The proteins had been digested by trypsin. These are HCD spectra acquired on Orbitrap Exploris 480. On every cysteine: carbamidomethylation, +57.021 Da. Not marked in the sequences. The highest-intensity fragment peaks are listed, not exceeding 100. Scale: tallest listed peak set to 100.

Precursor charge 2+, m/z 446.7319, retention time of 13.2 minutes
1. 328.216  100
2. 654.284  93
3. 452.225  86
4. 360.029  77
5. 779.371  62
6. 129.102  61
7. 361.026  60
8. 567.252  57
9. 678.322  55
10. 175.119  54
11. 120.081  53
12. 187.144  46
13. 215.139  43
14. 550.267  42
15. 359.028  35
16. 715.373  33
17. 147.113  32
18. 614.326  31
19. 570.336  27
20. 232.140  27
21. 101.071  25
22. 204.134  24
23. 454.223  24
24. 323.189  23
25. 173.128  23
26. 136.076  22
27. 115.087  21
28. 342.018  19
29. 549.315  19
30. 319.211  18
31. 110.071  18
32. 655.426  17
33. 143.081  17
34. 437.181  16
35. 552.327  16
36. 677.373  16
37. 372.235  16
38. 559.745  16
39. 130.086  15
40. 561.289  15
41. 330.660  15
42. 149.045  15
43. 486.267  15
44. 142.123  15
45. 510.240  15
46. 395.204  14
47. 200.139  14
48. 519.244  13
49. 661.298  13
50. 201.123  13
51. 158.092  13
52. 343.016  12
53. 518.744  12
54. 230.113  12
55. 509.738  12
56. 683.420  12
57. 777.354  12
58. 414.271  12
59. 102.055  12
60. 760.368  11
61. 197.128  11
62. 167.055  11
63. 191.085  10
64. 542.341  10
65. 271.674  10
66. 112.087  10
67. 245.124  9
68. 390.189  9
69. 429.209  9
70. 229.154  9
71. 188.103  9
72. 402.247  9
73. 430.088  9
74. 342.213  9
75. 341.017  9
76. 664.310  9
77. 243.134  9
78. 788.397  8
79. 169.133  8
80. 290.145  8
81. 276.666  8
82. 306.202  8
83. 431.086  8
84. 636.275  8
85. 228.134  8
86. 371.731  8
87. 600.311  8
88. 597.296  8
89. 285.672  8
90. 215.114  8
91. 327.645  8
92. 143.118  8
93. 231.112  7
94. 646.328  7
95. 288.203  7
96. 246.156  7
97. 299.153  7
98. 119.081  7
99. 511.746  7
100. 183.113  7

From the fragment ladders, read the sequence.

Precursor at m/z 446.7319 and 2+, hence neutral mass 891.449 Da.

Take water plus a proton (19.018) as the start and read the y series from the C-terminus:
y1 175.119: +156.101 = R
y2 290.145: +115.026 = D
y3 437.181: +147.036 = M(+15.99)
y4 550.267: +113.086 = L/I
y5 678.322: +128.055 = Q
y6 779.371: +101.049 = T
What is left from the last y ion to MH+: 113.09 = L/I

We match the spectrum to ITQLM[Oxidation]DR, calculated mass 891.448 Da. The mass differences alone cannot distinguish L from I.

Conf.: 99%
Assignments: 175.119 [y1]; 290.145 [y2]; 437.181 [y3]; 550.267 [y4]; 678.322 [y5]; 779.371 [y6]; 390.189 [y6^2+]; 215.139 [b2]; 158.092 [y1-17]; 486.267 [y4-64]; 614.326 [y5-64]; 661.298 [y5-17]; 330.660 [y5-18^2+]; 715.373 [y6-64]; 197.128 [b2-18]; 187.144 [a2]; 101.071 [Q immonium]; 112.087 [R-17 immonium]